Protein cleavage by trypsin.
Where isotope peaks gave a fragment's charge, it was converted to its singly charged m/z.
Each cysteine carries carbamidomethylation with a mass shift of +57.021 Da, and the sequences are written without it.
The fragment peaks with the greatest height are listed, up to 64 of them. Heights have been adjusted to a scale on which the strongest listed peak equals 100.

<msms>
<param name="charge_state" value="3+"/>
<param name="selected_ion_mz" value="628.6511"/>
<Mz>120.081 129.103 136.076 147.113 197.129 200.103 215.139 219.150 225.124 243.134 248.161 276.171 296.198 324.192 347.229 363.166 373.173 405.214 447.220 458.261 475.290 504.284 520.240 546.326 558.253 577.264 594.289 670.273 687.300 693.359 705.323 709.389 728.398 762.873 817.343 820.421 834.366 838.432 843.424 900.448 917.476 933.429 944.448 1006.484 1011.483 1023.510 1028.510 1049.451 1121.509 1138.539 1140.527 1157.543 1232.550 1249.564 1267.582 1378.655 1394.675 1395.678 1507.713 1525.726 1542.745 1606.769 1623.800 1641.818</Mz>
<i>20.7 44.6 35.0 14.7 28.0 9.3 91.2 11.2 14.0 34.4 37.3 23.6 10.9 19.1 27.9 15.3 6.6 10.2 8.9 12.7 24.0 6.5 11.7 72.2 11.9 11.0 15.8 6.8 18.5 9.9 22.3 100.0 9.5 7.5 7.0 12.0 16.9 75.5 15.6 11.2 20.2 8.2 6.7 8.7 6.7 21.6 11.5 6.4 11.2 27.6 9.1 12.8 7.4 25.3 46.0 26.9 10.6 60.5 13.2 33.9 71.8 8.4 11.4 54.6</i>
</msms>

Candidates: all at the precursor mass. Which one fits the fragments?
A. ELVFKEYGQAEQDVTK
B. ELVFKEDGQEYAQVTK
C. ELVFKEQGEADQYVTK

ELVFKEDGQEYAQVTK, candidate B. The counts of b and y ions that match are 9 for A, 14 for B and 9 for C.

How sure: near certain
Ions assigned:
Imm-F: 120.081
y1-H2O: 129.103
Imm-Y: 136.076
y1: 147.113
int. AQ: 200.103
a2: 215.139
b2-H2O: 225.124
b2: 243.134
y2: 248.161
int. FK: 276.171
b3-H2O: 324.192
y3: 347.229
int. YAQ: 363.166
int. KED: 373.173
int. FKE: 405.214
y4-NH3: 458.261
y4: 475.290
int. VFKE: 504.284
int. FKED: 520.240
y5: 546.326
y6: 709.389
b6-H2O: 728.398
y13-H2O 2+: 762.873
y7-H2O: 820.421
y7: 838.432
b7-H2O: 843.424
b8-H2O: 900.448
y9-NH3: 1006.484
y9: 1023.510
b9-H2O: 1028.510
y10-NH3: 1121.509
y10: 1138.539
b10-H2O: 1157.543
y11-H2O: 1249.564
y11: 1267.582
y12-NH3: 1378.655
y12: 1395.678
y13-NH3: 1525.726
y13: 1542.745
y14-H2O: 1623.800
y14: 1641.818